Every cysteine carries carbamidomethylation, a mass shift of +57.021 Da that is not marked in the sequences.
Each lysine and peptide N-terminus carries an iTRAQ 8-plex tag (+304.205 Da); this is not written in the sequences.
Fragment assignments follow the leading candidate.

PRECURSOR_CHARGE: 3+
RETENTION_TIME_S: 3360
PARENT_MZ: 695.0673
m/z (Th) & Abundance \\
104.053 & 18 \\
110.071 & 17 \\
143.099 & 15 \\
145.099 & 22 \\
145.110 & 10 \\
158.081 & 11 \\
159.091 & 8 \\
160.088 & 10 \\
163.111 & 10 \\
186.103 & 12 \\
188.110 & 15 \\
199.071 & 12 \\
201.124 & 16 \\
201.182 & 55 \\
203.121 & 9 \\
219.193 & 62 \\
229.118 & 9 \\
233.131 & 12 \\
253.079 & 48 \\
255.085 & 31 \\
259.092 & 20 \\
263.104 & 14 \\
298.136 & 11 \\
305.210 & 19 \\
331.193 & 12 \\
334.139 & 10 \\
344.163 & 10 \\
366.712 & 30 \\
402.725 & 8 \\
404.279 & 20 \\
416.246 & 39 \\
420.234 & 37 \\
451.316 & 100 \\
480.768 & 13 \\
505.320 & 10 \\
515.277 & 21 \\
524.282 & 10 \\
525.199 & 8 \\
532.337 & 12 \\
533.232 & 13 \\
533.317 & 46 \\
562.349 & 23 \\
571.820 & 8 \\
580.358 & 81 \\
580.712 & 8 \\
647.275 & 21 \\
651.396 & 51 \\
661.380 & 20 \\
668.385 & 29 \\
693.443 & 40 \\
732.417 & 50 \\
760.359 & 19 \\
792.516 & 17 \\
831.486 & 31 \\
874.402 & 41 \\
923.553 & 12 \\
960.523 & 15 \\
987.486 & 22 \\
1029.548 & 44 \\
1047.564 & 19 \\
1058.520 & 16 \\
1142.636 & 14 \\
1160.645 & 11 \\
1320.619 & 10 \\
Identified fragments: imm. M 104.053 | whole tag 305.210 | b1 404.279 | y1 451.316 | b2 532.337 | y2-H2O 562.349 | y2 580.358 | b3 661.380 | y3 693.443 | b4 732.417 | y4 792.516 | b5 831.486 | y5 923.553 | b6 960.523 | b7-H2O 1029.548 | b7 1047.564 | b8-H2O 1142.636 | b8 1160.645
Candidate: VQEAVESLMVLEK (prob. 99%)
Modifications: only the fixed ones; Formula: C78[13C]14H159N21[15N]2O28S; Calculated mass: 2082.1856 Da; Mass error: -2.7 ppm; Cleavages seen: 12 of 12; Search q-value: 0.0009; Protein match: 26S proteasome non-ATPase regulatory subunit 12 (C7M84_022494, A0A3R7PVZ7); Position in protein: 105-117; Residues the ladder does not order: none

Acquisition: Source organism: Penaeus vannamei. Proteolysis was carried out with trypsin. Measurements were performed with Q Exactive HF as the instrument.